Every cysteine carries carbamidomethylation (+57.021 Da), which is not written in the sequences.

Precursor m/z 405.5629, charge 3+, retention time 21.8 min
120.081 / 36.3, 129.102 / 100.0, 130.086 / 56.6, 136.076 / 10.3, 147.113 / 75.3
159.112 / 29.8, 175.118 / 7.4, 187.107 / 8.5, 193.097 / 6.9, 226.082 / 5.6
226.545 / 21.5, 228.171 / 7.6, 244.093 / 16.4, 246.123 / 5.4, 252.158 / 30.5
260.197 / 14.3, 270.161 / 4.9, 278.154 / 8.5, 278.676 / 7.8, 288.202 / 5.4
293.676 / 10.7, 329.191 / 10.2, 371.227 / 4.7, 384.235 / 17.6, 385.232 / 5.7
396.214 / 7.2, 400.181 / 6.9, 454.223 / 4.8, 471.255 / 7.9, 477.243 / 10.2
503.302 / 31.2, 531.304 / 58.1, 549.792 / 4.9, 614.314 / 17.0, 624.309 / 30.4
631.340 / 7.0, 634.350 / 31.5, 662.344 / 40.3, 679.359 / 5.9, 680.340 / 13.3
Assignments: 147.113 = y1, 260.197 = y2, 631.340 = y5, 228.171 = b2, 471.255 = b4, 129.102 = y1-H2O, 130.086 = y1-NH3, 371.227 = y3-H2O, 614.314 = y5-NH3, 549.792 = y9-NH3 2+
Candidate: VKENLQNEIK
Assignment confidence: 99%
PTMs: none; Formula: C52H91N15O18; Precursor mass error: +0.2 ppm; Bonds covered: 5 of 9; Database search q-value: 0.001; From protein: Diguanylate cyclase (GGDEF) domain-containing protein (Ferpe_1667, H9UDY2); Residues: 6-15; Protein's organism: Fervidobacterium pennivorans

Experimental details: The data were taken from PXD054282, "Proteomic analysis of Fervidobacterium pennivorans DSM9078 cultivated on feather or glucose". Organism of origin: Fervidobacterium pennivorans DSM 9078. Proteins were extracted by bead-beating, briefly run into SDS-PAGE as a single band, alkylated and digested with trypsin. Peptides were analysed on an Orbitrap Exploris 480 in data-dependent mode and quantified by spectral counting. Sample conditions: strain: DSM 9078; genome: CP003260. Protein cleavage by trypsin. Spectrometer: Orbitrap Exploris 480.